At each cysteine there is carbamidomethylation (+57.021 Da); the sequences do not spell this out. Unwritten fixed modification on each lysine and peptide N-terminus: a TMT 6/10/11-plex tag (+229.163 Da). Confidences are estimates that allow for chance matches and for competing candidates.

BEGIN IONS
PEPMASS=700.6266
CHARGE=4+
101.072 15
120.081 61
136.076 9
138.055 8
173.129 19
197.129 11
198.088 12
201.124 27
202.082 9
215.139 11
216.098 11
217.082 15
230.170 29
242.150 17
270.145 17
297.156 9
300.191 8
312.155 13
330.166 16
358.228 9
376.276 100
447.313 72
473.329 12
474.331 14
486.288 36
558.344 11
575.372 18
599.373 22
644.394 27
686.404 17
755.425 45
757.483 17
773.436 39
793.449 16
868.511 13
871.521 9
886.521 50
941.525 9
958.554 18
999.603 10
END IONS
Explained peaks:
376.28,y1
447.31,y2
575.37,y3
358.23,b1
486.29,b2
599.37,b3
686.40,b4
773.44,b5
886.52,b6
999.60,b7
558.34,y3-NH3
644.39,y4-H3PO4
757.48,y5-H3PO4
871.52,y6-H3PO4
958.55,y7-H3PO4
755.43,b5-H2O
868.51,b6-H2O
173.13,LS-CO internal
197.13,IT-H2O internal
198.09,QS-H2O internal
201.12,LS internal
202.08,SN internal
215.14,IT internal
216.10,QS internal
217.08,TD internal
242.15,QL internal
312.16,ITD-H2O internal
330.17,ITD internal
101.07,immonium Q
230.17,cleaved tag
Candidates:
* QQLSSLITDLQSSISNLS[Phospho]QAK | high, 98%
Modified residues: phosphorylation on S18
Chemical formula: C111[13C]8H206N29[15N]2O43P
Share of listed intensity explained: 82%
Bonds covered: 10 of 20
Organism: Homo sapiens

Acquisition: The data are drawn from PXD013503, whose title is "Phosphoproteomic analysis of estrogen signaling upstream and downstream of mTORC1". The sample was obtained from Homo sapiens. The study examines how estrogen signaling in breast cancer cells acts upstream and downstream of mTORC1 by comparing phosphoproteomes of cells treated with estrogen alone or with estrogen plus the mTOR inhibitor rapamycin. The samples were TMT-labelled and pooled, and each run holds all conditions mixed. Spectra from Q Exactive.